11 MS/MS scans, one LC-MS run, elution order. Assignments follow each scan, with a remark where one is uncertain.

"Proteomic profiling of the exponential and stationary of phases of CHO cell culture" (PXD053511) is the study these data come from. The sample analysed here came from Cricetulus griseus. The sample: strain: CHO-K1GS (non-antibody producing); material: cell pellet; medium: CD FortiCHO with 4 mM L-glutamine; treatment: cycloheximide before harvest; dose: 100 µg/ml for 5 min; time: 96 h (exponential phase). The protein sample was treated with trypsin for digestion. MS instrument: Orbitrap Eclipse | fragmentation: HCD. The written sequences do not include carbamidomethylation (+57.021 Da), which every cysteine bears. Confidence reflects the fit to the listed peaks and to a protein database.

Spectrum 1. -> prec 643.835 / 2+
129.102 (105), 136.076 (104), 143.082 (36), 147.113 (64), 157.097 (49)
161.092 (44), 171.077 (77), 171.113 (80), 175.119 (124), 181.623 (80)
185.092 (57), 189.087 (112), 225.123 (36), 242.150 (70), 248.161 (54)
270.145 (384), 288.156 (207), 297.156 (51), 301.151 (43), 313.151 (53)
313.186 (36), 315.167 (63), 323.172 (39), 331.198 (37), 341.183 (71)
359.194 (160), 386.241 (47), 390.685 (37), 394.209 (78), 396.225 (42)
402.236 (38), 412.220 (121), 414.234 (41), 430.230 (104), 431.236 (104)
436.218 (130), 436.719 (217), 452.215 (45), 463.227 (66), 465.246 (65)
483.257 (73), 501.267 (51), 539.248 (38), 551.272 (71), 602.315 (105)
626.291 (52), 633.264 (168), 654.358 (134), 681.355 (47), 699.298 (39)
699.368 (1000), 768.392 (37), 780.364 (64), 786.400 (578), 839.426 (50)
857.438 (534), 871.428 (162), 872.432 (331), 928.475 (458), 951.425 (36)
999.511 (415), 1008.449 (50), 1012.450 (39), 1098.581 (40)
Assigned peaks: [(147.113, "y1 +K"), (248.161, "y2 +T"), (602.315, "y5 +PQE"), (699.368, "y6 +P"), (786.400, "y7 +S"), (857.438, "y8 +A"), (928.475, "y9 +A"), (999.511, "y10 +A"), (1098.581, "y11 +V"), (189.087, "b2 +ST"), (288.156, "b3 +V"), (359.194, "b4 +A"), (430.230, "b5 +A"), (501.267, "b6 +A"), (129.102, "y1-H2O"), (681.355, "y6-H2O"), (768.392, "y7-H2O"), (839.426, "y8-H2O"), (171.077, "b2-H2O"), (270.145, "b3-H2O"), (341.183, "b4-H2O"), (412.220, "b5-H2O"), (483.257, "b6-H2O"), (161.092, "a2"), (331.198, "a4"), (402.236, "a5"), (143.082, "internal AA"), (157.097, "internal SP-CO"), (171.113, "internal VA"), (185.092, "internal SP"), (242.150, "internal VAA"), (301.151, "internal AAAS"), (313.186, "internal VAAA"), (323.172, "internal PPQ"), (452.215, "internal PPQE")]
Hits:
- STVAAASPPQETK [high, 99%]
PTMs: none; Monoisotopic mass: 1285.6514 Da; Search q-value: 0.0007; Order not shown by the fragments: S1-T2, P9-E11

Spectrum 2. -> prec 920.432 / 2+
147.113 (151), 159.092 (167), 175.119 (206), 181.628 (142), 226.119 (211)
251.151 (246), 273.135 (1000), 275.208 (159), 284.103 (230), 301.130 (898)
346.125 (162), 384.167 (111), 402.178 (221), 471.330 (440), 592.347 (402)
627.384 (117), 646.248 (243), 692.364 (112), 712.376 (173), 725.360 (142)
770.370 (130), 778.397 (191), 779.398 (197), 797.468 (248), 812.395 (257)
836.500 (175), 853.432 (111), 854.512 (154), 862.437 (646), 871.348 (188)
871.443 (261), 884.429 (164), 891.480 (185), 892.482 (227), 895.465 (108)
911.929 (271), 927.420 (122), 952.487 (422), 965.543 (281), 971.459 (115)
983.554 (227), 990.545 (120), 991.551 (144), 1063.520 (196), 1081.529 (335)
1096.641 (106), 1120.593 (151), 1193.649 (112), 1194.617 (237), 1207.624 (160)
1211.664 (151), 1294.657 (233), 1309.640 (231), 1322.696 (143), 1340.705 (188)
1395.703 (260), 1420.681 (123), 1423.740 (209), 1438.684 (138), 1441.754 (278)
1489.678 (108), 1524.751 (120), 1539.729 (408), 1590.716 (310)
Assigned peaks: [(147.113, "y1 +K"), (275.208, "y2 +K"), (471.330, "y4 +PV"), (725.360, "y6 +SS[+79.9663]"), (895.465, "y8 +GI"), (952.487, "y9 +G"), (1081.529, "y10 +E"), (1194.617, "y11 +I"), (1309.640, "y12 +D"), (1438.684, "y13 +E"), (1539.729, "y14 +T"), (770.370, "y14^2+"), (301.130, "b2 +NW"), (402.178, "b3 +T"), (646.248, "b5 +ED"), (627.384, "y6-H3PO4"), (854.512, "y9-H3PO4"), (983.554, "y10-H3PO4"), (1063.520, "y10-H2O"), (1096.641, "y11-H3PO4"), (1211.664, "y12-H3PO4"), (1340.705, "y13-H3PO4"), (1420.681, "y13-H2O"), (1441.754, "y14-H3PO4"), (284.103, "b2-NH3"), (384.167, "b3-H2O"), (871.348, "b7-NH3"), (273.135, "a2"), (871.443, "precursor-H3PO4^2+"), (346.125, "internal TED"), (159.092, "W immonium")]
Hits:
- NWTEDIEGGISS[+79.9663]PVKK [fairly high, 90%]
- NWTEDIEGGIS[+79.9663]SPVKK [very low, 5%]
PTMs: phosphorylation on S12; Monoisotopic mass: 1838.8452 Da; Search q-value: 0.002; Order not shown by the fragments: N1-W2, G9-I10, S11-S12, P13-V14

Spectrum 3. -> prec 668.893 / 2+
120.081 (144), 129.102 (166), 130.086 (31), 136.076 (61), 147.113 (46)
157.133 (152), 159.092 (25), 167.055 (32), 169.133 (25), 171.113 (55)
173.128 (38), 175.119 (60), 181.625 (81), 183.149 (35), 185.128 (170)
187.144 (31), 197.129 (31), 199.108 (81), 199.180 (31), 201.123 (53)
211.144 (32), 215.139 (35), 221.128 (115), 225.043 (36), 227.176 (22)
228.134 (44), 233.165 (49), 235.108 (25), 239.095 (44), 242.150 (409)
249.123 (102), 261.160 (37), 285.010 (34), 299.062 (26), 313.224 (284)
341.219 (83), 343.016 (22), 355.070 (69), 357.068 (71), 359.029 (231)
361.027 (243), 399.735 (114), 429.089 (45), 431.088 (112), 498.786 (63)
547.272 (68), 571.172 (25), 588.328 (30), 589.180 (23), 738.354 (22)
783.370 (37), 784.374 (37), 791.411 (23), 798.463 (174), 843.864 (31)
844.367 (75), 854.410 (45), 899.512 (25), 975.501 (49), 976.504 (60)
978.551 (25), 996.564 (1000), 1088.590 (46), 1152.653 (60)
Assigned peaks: [(175.119, "y1 +R"), (588.328, "y4 +INW"), (798.463, "y6 +PI"), (399.735, "y6^2+"), (899.512, "y7 +T"), (996.564, "y8 +P"), (498.786, "y8^2+"), (1152.653, "y10 +GV"), (185.128, "b2 +AI"), (242.150, "b3 +G"), (341.219, "b4 +V"), (978.551, "y8-H2O"), (157.133, "a2"), (313.224, "a4"), (169.133, "internal VP-CO"), (171.113, "internal IG"), (183.149, "internal PI-CO"), (197.129, "internal VP"), (199.108, "internal PT"), (199.180, "internal II-CO"), (211.144, "internal PI"), (227.176, "internal II"), (228.134, "internal IN"), (159.092, "W immonium")]
Hits:
- AIGVPTPIINWR [high, 99%]
PTMs: none; Monoisotopic mass: 1335.7663 Da; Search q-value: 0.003; Source protein: Basement membrane-specific heparan sulfate proteoglycan core protein (Hspg2, A0A8C2N3A8); Taxon: Cricetulus griseus; Order not shown by the fragments: A1-I2, P7-I8, I9-W11

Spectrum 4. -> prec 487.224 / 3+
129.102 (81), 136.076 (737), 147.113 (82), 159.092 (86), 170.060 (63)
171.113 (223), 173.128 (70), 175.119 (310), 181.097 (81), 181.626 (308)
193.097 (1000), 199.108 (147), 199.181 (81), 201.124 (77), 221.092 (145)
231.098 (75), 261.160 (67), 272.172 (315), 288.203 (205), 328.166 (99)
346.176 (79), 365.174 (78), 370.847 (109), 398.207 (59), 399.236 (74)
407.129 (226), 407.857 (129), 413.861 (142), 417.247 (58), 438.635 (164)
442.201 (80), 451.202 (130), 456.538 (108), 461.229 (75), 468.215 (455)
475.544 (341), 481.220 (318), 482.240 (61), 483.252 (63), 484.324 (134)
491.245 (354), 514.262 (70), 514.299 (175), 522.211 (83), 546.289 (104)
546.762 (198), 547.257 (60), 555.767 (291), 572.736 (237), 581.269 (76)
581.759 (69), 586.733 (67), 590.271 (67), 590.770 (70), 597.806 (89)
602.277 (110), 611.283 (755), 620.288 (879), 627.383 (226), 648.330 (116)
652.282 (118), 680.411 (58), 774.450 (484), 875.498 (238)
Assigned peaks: [(175.119, "y1 +R"), (288.203, "y2 +I"), (398.207, "y6^2+"), (491.245, "y7^2+ +W"), (555.767, "y8^2+ +E"), (370.847, "y8^3+"), (620.288, "y9^2+ +E"), (413.861, "y9^3+"), (468.215, "y10^3+ +Y"), (221.092, "b2 +GY"), (482.240, "y7-H2O^2+"), (546.762, "y8-H2O^2+"), (547.257, "y8-NH3^2+"), (611.283, "y9-H2O^2+"), (193.097, "a2"), (481.220, "precursor-H2O^3+"), (136.076, "Y immonium"), (159.092, "W immonium")]
Hits:
- GYEEWLLNEIR with a calcium ion in place of two protons (+37.947 Da); the site is not settled [fairly high, 90%]

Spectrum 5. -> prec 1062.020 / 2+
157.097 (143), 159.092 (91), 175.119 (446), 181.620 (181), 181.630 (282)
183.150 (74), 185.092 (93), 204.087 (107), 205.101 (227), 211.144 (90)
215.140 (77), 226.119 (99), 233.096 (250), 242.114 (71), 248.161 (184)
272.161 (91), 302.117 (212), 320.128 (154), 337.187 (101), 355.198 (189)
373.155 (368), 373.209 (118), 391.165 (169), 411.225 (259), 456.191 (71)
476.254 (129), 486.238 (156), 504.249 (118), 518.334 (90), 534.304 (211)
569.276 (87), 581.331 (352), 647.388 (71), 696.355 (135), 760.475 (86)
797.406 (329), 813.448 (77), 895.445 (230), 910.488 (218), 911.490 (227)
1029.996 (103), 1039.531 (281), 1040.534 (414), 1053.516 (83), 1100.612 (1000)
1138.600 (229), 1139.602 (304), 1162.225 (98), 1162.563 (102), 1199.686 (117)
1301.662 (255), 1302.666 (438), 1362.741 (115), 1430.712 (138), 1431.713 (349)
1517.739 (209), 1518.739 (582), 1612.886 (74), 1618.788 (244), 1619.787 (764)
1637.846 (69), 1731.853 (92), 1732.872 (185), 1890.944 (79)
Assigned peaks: [(248.161, "y2 +TK"), (411.225, "y3 +Y"), (581.331, "y5 +GL"), (696.355, "y6 +D"), (797.406, "y7 +T"), (910.488, "y8 +L"), (1039.531, "y9 +E"), (1138.600, "y10 +V"), (1301.662, "y11 +Y"), (1430.712, "y12 +E"), (1517.739, "y13 +S"), (1618.788, "y14 +T"), (233.096, "b2 +TM"), (320.128, "b3 +S"), (391.165, "b4 +A"), (504.249, "b5 +L"), (302.117, "b3-H2O"), (373.155, "b4-H2O"), (486.238, "b5-H2O"), (205.101, "a2"), (476.254, "a5"), (272.161, "internal SAL"), (373.209, "internal SALT"), (911.490, "y8 M+1"), (1040.534, "y9 M+1"), (1139.602, "y10 M+1"), (1302.666, "y11 M+1"), (1431.713, "y12 M+1"), (1518.739, "y13 M+1"), (1619.787, "y14 M+1")]
Hits:
- TMSALTSEYVELTDGLYTK with an M+1 precursor [high, 99%]
PTMs: none; Monoisotopic mass: 2121.0188 Da; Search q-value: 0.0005; Order not shown by the fragments: T1-M2, G15-L16, T18-K19

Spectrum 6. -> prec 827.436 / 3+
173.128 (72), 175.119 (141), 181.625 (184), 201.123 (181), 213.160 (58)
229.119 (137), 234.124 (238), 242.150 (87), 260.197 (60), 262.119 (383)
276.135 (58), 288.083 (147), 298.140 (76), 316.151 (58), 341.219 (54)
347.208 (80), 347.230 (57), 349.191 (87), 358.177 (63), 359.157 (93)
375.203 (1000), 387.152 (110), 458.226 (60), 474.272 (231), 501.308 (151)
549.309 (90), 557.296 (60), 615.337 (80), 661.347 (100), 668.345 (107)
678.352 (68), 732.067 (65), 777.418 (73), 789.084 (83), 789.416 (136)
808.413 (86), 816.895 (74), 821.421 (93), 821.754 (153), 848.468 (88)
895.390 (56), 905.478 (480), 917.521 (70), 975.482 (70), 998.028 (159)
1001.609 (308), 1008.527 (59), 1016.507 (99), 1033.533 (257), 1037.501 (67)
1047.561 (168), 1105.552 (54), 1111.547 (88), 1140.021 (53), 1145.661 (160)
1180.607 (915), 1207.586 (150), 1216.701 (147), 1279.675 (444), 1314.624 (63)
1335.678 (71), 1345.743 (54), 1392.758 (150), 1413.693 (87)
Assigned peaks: [(260.197, "y2 +LK"), (347.230, "y3 +S"), (1001.609, "y9"), (501.308, "y9^2+"), (1145.661, "y11 +GS"), (1216.701, "y12 +A"), (1345.743, "y13 +E"), (229.119, "b2 +VE"), (316.151, "b3 +S"), (557.296, "b5 +IQ"), (298.140, "b3-H2O"), (201.123, "a2"), (821.421, "precursor-NH3^3+"), (821.754, "precursor-NH3^3+ M+1")]
Hits:
- VESIQSFQNTEAGSPTVMLLSLK with an M+1 precursor [fairly high, 90%]
PTMs: none; Monoisotopic mass: 2478.2676 Da; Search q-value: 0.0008; Order not shown by the fragments: V1-E2, I4-Q5, S6-T10, G13-S14, P15-L20, L22-K23

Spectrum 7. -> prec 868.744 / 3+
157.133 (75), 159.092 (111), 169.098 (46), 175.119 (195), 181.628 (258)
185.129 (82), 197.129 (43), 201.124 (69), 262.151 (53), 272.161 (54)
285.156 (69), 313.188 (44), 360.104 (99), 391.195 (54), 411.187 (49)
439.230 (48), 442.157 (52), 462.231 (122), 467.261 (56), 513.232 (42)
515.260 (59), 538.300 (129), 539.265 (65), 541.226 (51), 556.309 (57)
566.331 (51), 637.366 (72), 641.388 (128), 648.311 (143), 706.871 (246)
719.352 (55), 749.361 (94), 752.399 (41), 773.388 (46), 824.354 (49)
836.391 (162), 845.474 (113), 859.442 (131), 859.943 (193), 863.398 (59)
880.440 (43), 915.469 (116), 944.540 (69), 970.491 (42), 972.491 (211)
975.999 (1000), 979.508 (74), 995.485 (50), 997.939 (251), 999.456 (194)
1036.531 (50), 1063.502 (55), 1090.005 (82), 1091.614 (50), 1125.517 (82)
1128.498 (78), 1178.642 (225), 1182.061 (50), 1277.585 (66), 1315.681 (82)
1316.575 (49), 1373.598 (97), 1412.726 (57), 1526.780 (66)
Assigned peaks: [(175.119, "y1 +R"), (262.151, "y2 +S"), (391.195, "y3 +E"), (462.231, "y4 +A"), (648.311, "y5 +W"), (749.361, "y6 +T"), (836.391, "y7 +S"), (999.456, "y8 +Y"), (1128.498, "y9 +E"), (1316.575, "y11 +ST"), (1373.598, "y12 +G"), (185.129, "b2 +AL"), (272.161, "b3 +S"), (157.133, "a2"), (515.260, "internal LSQW"), (159.092, "W immonium")]
Hits:
- ALSPAFELSQWGSTEYSTWAESR with an M+1 precursor [high, 99%]
PTMs: none; Monoisotopic mass: 2602.1976 Da; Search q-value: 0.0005; Order not shown by the fragments: A1-L2, P4-W11, S13-T14

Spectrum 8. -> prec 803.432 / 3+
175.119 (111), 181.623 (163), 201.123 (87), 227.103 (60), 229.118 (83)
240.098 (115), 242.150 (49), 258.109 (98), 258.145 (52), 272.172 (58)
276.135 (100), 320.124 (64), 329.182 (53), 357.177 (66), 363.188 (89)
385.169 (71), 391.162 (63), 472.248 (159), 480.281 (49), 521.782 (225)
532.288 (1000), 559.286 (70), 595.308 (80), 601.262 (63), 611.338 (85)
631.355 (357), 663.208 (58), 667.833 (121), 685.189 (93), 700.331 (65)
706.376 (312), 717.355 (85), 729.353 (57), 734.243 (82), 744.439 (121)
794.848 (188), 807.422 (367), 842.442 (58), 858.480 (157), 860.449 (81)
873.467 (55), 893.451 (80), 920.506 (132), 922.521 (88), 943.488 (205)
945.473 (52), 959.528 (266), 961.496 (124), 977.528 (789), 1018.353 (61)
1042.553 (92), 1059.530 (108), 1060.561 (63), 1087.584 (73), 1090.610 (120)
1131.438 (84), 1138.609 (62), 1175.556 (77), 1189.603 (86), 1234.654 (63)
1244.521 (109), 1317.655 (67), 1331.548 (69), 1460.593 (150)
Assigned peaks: [(480.281, "y4"), (706.376, "y6 +PE"), (807.422, "y7 +T"), (920.506, "y8 +I"), (977.528, "y9 +G"), (1090.610, "y10 +L"), (559.286, "b5"), (860.449, "b8 +STI"), (961.496, "b9 +T"), (1060.561, "b10 +V"), (1189.603, "b11 +E"), (1317.655, "b12 +Q"), (729.353, "b7-H2O"), (842.442, "b8-H2O"), (943.488, "b9-H2O"), (1042.553, "b10-H2O"), (357.177, "internal VEQ")]
Hits:
- SPLNFSTITVEQLGITPESFVK with an M+1 precursor [high, 98%]
PTMs: none; Monoisotopic mass: 2406.2682 Da; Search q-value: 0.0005; Order not shown by the fragments: S1-F5, S6-I8, P17-E18, S19-K22

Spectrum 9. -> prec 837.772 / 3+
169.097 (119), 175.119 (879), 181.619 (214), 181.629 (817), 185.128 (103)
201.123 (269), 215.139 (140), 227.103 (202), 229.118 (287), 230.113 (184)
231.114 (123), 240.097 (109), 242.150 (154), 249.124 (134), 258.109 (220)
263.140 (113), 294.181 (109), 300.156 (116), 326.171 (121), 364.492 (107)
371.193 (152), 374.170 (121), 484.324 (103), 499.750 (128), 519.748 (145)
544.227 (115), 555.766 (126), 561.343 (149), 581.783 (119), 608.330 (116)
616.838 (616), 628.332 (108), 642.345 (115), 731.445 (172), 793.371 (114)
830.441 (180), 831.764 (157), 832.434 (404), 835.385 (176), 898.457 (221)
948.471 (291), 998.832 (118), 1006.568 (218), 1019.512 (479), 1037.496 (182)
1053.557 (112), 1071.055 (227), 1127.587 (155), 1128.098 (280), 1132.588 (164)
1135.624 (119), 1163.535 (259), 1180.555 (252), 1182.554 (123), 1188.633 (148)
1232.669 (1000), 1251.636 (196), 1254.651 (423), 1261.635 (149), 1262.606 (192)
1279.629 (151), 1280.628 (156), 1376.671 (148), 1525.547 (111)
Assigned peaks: [(294.181, "y2 +FK"), (561.343, "y5 +GPL"), (731.445, "y7 +GL"), (1006.568, "y9 +FQ"), (1135.624, "y10 +E"), (1232.669, "y11 +P"), (616.838, "y11^2+"), (1071.055, "y19^2+"), (1127.587, "y20^2+ +I"), (258.109, "b2 +QE"), (371.193, "b3 +I"), (1180.555, "b10"), (1279.629, "b11 +V"), (1376.671, "b12 +P"), (608.330, "y11-NH3^2+"), (240.097, "b2-H2O"), (1163.535, "b10-NH3"), (1262.606, "b11-NH3"), (230.113, "a2"), (1251.636, "a11"), (831.764, "precursor-H2O^3+"), (242.150, "internal AAV"), (326.171, "internal VPE"), (374.170, "internal PEF"), (1128.098, "y20^2+ M+1"), (1280.628, "b11 M+1")]
Hits:
- QEIFQEQLAAVPEFQGLGPLFK, carrying a sodium ion in place of a proton (+21.982 Da) at an undetermined site [low, 40%]

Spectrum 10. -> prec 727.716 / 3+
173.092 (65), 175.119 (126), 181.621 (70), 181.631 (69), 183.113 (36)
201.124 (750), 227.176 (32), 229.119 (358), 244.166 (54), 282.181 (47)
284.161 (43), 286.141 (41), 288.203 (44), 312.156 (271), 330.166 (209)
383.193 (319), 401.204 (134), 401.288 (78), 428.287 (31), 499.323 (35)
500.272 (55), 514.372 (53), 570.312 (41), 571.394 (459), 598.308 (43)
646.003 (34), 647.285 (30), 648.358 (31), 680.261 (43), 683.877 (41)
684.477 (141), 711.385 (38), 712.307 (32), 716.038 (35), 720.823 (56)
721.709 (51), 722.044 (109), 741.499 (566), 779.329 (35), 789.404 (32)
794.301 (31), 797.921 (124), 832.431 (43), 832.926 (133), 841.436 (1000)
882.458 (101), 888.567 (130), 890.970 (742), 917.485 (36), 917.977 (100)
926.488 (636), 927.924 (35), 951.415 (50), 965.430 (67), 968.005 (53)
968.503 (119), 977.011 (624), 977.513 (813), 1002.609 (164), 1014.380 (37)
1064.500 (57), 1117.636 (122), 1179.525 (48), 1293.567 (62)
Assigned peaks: -
Hits: unidentified

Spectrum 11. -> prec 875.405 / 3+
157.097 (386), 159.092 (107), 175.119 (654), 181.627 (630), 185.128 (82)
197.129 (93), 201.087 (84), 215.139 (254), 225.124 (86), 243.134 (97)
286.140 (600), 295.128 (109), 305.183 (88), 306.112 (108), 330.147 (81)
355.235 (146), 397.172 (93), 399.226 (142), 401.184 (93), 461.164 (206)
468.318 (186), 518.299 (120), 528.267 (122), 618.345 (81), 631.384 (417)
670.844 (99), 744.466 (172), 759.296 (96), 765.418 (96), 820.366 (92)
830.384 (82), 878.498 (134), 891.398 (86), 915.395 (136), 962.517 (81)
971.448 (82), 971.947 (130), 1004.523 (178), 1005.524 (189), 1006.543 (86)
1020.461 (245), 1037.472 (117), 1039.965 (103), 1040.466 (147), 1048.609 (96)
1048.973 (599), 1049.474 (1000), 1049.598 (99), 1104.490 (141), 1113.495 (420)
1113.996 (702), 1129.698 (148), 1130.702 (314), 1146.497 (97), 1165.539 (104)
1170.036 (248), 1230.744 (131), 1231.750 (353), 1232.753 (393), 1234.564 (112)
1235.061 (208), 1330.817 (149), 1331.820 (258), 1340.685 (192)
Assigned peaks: [(295.128, "y2 +FE"), (820.366, "y7"), (891.398, "y8 +A"), (915.395, "y16^2+"), (1020.461, "y18^2+ +PL"), (1048.973, "y19^2+ +G"), (1113.495, "y20^2+ +E"), (1170.036, "y21^2+ +I"), (1234.564, "y22^2+ +E"), (157.097, "b2 +GV"), (286.140, "b3 +E"), (399.226, "b4 +I"), (528.267, "b5 +E"), (971.448, "b18^2+"), (1165.539, "b22^2+"), (1039.965, "y19-H2O^2+"), (1040.466, "y19-NH3^2+"), (1104.490, "y20-H2O^2+"), (159.092, "W immonium"), (971.947, "b18^2+ M+1"), (1049.474, "y19^2+ M+1"), (1113.996, "y20^2+ M+1"), (1235.061, "y22^2+ M+1")]
Hits:
- GVEIEGPLSAETNWDIAHMISGFE plus a sodium ion in place of a proton (+21.982 Da), site not determined [low, 40%]